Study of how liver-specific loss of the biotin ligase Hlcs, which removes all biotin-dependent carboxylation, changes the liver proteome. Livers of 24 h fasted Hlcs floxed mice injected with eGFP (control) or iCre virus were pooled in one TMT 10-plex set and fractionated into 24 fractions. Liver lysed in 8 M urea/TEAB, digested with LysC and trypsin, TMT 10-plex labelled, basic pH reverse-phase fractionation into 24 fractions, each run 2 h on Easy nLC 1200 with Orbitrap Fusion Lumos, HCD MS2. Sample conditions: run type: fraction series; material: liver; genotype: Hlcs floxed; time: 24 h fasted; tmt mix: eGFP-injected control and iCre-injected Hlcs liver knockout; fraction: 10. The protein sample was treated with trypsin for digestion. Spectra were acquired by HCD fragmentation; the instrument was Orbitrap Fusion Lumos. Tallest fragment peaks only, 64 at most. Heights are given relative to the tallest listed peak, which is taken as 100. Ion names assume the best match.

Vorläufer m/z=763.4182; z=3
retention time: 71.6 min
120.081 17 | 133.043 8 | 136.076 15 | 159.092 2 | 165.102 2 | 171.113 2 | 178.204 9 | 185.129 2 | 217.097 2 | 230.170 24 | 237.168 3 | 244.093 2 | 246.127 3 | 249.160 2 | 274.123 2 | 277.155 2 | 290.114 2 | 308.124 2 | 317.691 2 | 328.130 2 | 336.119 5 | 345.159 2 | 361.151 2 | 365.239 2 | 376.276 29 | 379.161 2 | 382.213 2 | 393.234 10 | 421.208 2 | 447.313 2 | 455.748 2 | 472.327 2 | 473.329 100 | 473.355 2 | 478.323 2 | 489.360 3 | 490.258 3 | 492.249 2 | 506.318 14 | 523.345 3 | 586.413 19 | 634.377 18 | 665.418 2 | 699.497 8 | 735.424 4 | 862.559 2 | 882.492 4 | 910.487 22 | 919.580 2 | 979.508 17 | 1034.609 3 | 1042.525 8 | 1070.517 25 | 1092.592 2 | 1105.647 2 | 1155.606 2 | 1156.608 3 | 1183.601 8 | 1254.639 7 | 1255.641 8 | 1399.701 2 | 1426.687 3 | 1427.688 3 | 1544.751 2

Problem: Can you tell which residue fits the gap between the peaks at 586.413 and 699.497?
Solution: Between the peaks lies a gap of 113.084, matching leucine or isoleucine (L/I), for which the residue mass is 113.084.

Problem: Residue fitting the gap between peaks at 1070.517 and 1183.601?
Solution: The match is leucine or isoleucine (L/I): gap 113.084, residue mass 113.084.

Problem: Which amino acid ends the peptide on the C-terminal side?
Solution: That is lysine (K).

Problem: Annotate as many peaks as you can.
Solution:
mz,ion
376.276,y1
473.329,y2
237.168,y2(2+)
586.413,y3
699.497,y4
862.559,y5
919.580,y6
1034.609,y7
1105.647,y8
393.234,b1
506.318,b2
634.377,b3
910.487,b5
1070.517,b6
1183.601,b7
1254.639,b8
1426.687,b10
365.239,a1
478.323,a2
882.492,a5
1042.525,a6
1155.606,a7
185.129,int. LA
244.093,int. AN[Deamidated]G
246.127,int. C[Carbamidomethyl]L-28
249.160,int. YL-28
274.123,int. C[Carbamidomethyl]L
277.155,int. YL
336.119,int. N[Deamidated]GY
345.159,int. C[Carbamidomethyl]LA
120.081,F immonium
133.043,C(cam) immonium
136.076,Y immonium
230.170,cleaved tag
1255.641,b8 iso1
1427.688,b10 iso1

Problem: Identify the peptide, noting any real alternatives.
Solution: [TMT6plex]-YIQEFC[Carbamidomethyl]LAN[Deamidated]GYLLPK[TMT6plex]
How sure: almost certain